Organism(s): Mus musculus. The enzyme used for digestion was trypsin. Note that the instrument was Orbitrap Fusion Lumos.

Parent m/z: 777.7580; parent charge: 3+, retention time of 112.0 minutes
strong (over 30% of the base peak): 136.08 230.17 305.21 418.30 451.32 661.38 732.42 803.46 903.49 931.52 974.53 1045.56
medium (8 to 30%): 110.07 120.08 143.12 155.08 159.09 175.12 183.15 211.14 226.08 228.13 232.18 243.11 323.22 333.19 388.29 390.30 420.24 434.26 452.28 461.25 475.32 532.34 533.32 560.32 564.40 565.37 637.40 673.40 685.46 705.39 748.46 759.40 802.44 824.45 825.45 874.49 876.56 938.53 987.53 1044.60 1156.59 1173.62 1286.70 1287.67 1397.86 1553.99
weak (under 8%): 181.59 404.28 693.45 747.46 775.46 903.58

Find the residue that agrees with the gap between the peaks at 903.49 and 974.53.
They sit 71.04 apart, and that matches alanine (A) (residue mass 71.04).

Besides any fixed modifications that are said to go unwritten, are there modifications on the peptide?
Yes, the peptide has a TMTpro tag on the N-terminus.

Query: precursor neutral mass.
Taking the proton mass 1.00728 off the m/z and then multiplying by 3 gives 2330.252 Da.

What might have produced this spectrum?
(tmtpro)-LNEAAAGLNQAATELVQASR - 99%

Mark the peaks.
y1+ 175.12 | internal-LN 228.13 | internal-NQ 243.11 | intact tag 305.21 | y3+ 333.19 | a1+ 390.30 | b1+ 418.30 | y4+ 461.25 | b2+ 532.34 | y5+ 560.32 | b3+ 661.38 | y6+ 673.40 | b4+ 732.42 | a5+ 775.46 | y7+ 802.44 | b5+ 803.46 | b6+ 874.49 | y8+ 903.49 | b7+ 931.52 | y9+ 974.53 | b8+ 1044.60 | y10+ 1045.56 | y11-NH3+ 1156.59 | y11+ 1173.62 | b10+ 1286.70 | y12+ 1287.67